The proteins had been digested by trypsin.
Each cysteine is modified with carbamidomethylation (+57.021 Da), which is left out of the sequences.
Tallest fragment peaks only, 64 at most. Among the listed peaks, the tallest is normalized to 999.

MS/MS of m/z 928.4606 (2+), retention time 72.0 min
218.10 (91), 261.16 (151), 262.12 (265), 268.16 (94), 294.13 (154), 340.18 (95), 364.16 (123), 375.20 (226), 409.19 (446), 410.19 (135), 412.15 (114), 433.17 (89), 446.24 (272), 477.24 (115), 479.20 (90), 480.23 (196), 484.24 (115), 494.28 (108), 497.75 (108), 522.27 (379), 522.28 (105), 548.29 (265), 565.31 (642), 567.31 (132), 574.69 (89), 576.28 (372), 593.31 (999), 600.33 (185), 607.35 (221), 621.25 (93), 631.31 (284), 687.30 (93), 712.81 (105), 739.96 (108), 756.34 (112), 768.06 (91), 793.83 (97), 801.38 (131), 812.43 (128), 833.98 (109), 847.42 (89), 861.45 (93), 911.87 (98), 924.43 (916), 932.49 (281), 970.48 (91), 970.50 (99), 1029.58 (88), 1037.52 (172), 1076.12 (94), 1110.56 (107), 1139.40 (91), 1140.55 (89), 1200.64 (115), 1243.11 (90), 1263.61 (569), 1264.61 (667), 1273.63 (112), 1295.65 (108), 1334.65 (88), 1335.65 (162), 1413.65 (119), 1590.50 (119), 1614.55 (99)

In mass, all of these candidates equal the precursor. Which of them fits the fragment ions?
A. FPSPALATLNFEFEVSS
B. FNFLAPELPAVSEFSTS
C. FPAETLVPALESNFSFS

Candidate B. Matches among the b and y ions: 0 for A, 11 for B and 0 for C.

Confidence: near certain
Peak identities:
* 262.12 = b2
* 268.16 = int. PAV
* 294.13 = y3
* 340.18 = int. PEL
* 375.20 = int. NFL
* 409.19 = b3
* 446.24 = int. NFLA
* 484.24 = int. PAVSE
* 522.27 = b4
* 565.31 = a5
* 576.28 = b5-NH3
* 593.31 = b5
* 607.35 = int. PELPAV
* 631.31 = int. PAVSEF
* 756.34 = y7
* 924.43 = y9
* 932.49 = b8
* 1037.52 = y10
* 1263.61 = y12
* 1264.61 = y12 M+1
* 1334.65 = y13